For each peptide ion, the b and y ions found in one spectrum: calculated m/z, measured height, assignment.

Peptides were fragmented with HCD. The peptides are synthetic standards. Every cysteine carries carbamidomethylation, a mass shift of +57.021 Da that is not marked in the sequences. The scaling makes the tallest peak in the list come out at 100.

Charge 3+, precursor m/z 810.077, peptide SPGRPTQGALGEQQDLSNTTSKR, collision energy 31
175.119 30 y1
185.092 7 b2
303.214 7 y2
353.696 3 y6²⁺
390.246 13 y3
391.201 10 b8²⁺
397.212 13 y7²⁺
398.215 27 b4
426.720 40 b9²⁺
453.754 13 y8²⁺
483.262 20 b10²⁺
491.294 17 y4
511.267 7 y9²⁺
511.773 20 b11²⁺
575.297 13 y10²⁺
576.294 30 b12²⁺
592.341 20 y5
639.326 13 y11²⁺
640.323 23 b13²⁺
703.847 7 y12²⁺
704.352 17 b14²⁺
706.384 33 y6
724.374 23 b7
732.358 17 y13²⁺
761.866 23 b15²⁺
781.395 17 b8
788.900 7 y14²⁺
793.416 100 y7
818.408 7 b16²⁺
852.432 60 b9
906.500 50 y8
965.516 63 b10
1016.009 3 y19²⁺
1021.527 87 y9
1022.538 63 b11
1122.570 3 y21²⁺
1149.586 43 y10
1151.580 63 b12
1277.644 20 y11
1279.639 20 b13
1407.698 3 b14
1463.708 13 y13
1522.724 7 b15

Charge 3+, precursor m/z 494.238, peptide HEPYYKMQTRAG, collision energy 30
267.109 97 b2
303.178 4 y3
332.166 5 y6²⁺
396.213 13 y7²⁺
404.225 20 y4
475.215 5 b7²⁺
477.745 11 y8²⁺
527.225 19 b4
532.284 55 y5
559.277 12 y9²⁺
607.803 94 y10²⁺
663.324 100 y6
672.324 7 y11²⁺
690.288 20 b5
791.419 22 y7
818.383 4 b6
954.483 16 y8
1117.546 4 y9

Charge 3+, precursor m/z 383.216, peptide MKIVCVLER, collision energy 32
175.119 53 y1
209.126 3 y3²⁺
260.143 11 b2
304.162 43 y2
316.667 1 b5²⁺
373.227 11 b3
417.246 100 y3
472.295 7 b4
508.800 2 y8²⁺
516.314 37 y4
632.326 7 b5
676.345 15 y5
731.394 2 b6
775.413 17 y6
888.497 6 y7

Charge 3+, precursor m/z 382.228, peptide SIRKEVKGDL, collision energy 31
132.102 39 y1
201.123 21 b2
243.163 2 b4²⁺
247.129 8 y2
304.150 2 y3
307.685 24 b5²⁺
357.224 19 b3
394.729 2 y7²⁺
421.266 45 b7²⁺
432.245 24 y4
449.777 43 b8²⁺
472.780 69 y8²⁺
485.319 28 b4
507.291 100 b9²⁺
529.322 29 y9²⁺
531.314 18 y5
614.362 35 b5
660.356 3 y6
713.430 28 b6

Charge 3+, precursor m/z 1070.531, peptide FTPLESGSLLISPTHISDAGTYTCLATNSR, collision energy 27
249.123 20 b2
821.393 13 y7
890.978 7 b17²⁺
922.441 20 y8
932.472 13 b9
982.960 40 y18²⁺
1026.476 100 y19²⁺
1083.018 40 y20²⁺
1085.504 13 y9
1139.560 47 y21²⁺
1196.102 27 y22²⁺
1239.618 27 y23²⁺
1243.574 27 y11
1268.129 40 y24²⁺
1311.645 60 y25²⁺
1314.611 13 y12
1376.166 40 y26²⁺
1432.708 13 y27²⁺
1481.235 40 y28²⁺
1516.670 27 y14

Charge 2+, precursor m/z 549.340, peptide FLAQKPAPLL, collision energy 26
132.102 9 y1
245.186 2 y2
261.160 50 b2
332.197 10 b3
342.239 17 y3
419.263 5 y8²⁺
427.250 22 b8²⁺
460.255 6 b4
475.805 4 y9²⁺
483.792 12 b9²⁺
510.329 16 y5
588.350 3 b5
638.424 14 y6
756.440 18 b7
766.482 16 y7
837.519 100 y8
853.493 1 b8
950.603 7 y9
966.577 10 b9